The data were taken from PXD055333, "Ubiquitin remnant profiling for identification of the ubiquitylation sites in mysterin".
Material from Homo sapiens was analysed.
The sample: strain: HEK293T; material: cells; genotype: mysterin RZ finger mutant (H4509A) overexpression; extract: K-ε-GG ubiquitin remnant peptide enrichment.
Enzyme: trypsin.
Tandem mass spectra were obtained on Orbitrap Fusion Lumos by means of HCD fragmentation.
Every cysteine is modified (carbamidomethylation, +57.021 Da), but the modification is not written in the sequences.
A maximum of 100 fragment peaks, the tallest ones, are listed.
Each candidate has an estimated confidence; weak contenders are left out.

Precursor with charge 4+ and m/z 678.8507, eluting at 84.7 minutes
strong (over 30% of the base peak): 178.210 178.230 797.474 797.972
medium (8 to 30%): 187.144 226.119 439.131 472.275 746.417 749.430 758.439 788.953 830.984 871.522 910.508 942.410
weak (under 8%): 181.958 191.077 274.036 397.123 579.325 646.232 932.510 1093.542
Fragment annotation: 472.275 -> y4, 758.439 -> y7, 871.522 -> y8, 830.984 -> y15²⁺, 439.131 -> b3
Assignment: CDYLEEK[GG]GIETYLIIASKPEVK
Conf.: 0.60
Other contenders: something else [0.40]
Precursor neutral mass: 2711.374 Da